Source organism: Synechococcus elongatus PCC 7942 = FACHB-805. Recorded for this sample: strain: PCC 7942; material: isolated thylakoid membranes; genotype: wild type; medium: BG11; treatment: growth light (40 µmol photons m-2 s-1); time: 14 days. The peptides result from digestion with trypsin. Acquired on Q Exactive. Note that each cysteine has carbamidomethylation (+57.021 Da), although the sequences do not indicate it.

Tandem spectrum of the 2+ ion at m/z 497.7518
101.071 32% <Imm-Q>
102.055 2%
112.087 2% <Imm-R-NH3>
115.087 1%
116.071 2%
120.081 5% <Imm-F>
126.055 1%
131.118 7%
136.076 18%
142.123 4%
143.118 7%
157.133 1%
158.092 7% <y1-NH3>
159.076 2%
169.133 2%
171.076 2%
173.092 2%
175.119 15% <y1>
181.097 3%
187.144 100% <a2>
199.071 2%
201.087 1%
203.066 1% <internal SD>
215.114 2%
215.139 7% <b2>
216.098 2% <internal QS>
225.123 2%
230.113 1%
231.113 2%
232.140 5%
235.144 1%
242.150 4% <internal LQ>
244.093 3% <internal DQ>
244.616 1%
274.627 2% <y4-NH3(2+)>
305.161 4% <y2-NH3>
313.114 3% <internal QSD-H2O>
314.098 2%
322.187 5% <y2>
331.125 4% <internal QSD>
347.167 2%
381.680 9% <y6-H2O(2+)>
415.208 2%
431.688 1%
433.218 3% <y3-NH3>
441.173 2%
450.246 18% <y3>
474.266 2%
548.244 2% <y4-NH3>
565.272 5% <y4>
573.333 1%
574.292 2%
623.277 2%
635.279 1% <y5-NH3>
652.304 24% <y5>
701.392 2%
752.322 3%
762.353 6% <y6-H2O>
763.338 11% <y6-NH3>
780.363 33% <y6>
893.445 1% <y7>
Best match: TLQSDQFR
Conf.: 0.99
Could also be: none
Monoisotopic mass: 993.4880 Da
Precursor mass error: +1.1 ppm
Order taken from the database: none